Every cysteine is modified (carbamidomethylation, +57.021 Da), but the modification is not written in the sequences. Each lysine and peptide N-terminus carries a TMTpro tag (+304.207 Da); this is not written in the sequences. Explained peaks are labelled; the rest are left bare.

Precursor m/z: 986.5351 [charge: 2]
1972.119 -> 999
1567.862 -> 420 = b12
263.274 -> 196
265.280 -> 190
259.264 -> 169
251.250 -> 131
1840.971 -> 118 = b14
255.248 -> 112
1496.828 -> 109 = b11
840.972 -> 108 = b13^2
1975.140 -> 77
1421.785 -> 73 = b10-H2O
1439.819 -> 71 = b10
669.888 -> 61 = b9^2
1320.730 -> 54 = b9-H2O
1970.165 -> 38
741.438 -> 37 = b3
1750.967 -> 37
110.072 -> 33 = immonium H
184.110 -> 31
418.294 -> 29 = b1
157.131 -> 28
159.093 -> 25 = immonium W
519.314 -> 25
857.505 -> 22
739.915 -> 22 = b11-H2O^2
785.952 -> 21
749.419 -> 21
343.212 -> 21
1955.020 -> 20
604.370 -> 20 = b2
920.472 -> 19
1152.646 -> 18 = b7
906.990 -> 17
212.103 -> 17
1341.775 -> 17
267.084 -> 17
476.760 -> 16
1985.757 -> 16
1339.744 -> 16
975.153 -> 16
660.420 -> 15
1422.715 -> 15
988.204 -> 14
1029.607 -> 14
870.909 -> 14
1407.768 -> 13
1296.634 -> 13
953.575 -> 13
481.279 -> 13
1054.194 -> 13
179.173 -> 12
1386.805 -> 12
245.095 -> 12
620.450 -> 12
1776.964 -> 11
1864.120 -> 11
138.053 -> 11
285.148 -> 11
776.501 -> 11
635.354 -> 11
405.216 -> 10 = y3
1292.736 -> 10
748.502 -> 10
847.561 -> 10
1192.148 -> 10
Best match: IWHPNISSVTGAICL (prob. 0.99)
Elemental formula: C83[13C]7H143N21[15N]2O24S
Calculated mass: 1971.0573 Da
Matched intensity: 32%
From protein: Ubiquitin-conjugating enzyme E2 K (Ube2k, G3IBF7)
Protein's organism: Cricetulus griseus
Measured neutral mass: 1971.056 Da
Specificity: one end was not made by the enzyme
Order not fixed by the main ion series: P4-S7, S8-V9

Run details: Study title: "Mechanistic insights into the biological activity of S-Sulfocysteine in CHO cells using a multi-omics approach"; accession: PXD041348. The sample comes from Cricetulus griseus. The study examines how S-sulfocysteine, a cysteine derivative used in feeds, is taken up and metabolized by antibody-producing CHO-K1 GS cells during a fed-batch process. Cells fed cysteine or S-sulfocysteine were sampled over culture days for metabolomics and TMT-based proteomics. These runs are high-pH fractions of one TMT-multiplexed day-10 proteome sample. Sample details: run type: fraction series; strain: CHO-K1 GS; material: cells; extract: tryptic peptides, high pH reversed-phase fraction; fraction: fraction 4. Enzymatic digestion was performed using trypsin. Instrument used: timsTOF Pro.